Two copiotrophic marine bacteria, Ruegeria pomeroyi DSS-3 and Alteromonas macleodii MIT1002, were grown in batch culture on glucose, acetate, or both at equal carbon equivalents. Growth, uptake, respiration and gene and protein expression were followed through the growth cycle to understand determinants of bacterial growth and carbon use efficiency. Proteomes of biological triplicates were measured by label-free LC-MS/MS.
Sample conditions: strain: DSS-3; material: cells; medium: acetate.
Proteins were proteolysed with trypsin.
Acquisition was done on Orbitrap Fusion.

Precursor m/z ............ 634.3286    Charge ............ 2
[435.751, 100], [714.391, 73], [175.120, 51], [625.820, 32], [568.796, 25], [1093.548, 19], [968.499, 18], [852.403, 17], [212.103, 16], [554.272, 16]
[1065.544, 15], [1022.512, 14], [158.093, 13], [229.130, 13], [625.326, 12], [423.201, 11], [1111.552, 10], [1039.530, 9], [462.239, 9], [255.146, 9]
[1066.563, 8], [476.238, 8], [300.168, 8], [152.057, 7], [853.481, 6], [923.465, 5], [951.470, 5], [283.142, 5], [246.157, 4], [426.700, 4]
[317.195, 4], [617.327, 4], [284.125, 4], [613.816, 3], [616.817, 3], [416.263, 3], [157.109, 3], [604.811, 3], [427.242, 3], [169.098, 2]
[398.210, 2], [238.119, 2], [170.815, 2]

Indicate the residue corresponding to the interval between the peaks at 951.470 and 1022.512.
With a residue mass of 71.037, alanine (A) matches the gap of 71.042.

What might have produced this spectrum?
GGPADRPSNVAAR, near certain

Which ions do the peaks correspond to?
- 435.751: y8^2
- 714.391: y7
- 175.120: y1
- 625.820: precursor-NH3^2
- 568.796: y11-NH3^2
- 1093.548: b12
- 968.499: y9-NH3
- 852.403: b9
- 212.103: b3
- 554.272: b6
- 1065.544: a12
- 1022.512: b11
- 158.093: y1-NH3
- 229.130: y2-NH3
- 625.326: precursor-H2O^2
- 1039.530: y10-NH3
- 255.146: a4
- 476.238: b10^2
- 300.168: y3-NH3
- 951.470: b10
- 283.142: b4
- 246.157: y2
- 426.700: b9^2
- 317.195: y3
- 284.125: int(PAD)
- 416.263: y4
- 157.109: y1-H2O
- 427.242: y8-NH3^2
- 169.098: int(PA)